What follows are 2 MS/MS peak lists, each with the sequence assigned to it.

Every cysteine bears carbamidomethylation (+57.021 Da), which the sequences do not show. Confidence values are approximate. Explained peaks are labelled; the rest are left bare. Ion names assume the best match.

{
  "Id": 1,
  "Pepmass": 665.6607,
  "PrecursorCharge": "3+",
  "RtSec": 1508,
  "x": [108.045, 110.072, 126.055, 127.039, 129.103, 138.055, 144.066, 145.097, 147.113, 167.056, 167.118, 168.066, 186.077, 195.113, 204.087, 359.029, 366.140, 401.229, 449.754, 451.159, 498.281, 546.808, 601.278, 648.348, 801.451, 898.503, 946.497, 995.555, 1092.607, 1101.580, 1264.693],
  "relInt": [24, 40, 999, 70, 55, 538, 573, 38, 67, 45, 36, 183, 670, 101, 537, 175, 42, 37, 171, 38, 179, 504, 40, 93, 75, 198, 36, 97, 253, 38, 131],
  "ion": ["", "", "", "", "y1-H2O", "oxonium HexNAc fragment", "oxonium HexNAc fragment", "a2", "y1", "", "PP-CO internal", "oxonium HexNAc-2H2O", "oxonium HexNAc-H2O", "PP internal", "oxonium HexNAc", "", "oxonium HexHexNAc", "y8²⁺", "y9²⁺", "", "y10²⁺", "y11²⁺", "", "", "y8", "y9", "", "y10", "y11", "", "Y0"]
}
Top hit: TAPPPPGASQTIK, carrying O-linked sugar of composition HexNAc2Hex2 (+730.264 Da) at an undetermined site
Chance of being right: 0.90
Also possible: -
Precursor neutral mass: 1993.960 Da

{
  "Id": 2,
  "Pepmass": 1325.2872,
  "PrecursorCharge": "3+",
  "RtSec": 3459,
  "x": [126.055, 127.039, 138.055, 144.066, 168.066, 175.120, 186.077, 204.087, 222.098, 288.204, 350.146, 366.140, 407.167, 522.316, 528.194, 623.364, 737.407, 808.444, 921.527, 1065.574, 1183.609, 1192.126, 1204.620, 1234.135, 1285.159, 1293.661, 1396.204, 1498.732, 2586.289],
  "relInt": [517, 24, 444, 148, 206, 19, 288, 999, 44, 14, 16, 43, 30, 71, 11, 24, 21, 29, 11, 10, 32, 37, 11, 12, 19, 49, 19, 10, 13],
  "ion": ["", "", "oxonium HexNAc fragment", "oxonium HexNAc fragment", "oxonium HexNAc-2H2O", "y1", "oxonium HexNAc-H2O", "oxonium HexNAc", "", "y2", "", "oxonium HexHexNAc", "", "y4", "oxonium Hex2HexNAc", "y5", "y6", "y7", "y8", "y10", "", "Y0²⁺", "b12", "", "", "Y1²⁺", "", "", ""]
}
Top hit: LGLSFNSISAVDNGSLANTPHLR, glycosylated (about 1591 Da of glycan, composition uncertain)
Chance of being right: 0.90
Also possible: -
Precursor neutral mass: 3972.840 Da

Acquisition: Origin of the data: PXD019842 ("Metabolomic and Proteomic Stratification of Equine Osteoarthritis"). Sampled organism(s): Equus caballus. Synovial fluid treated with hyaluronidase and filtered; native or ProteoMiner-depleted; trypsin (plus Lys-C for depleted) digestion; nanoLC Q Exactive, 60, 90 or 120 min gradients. Digest: trypsin. Acquisition was done on Q Exactive.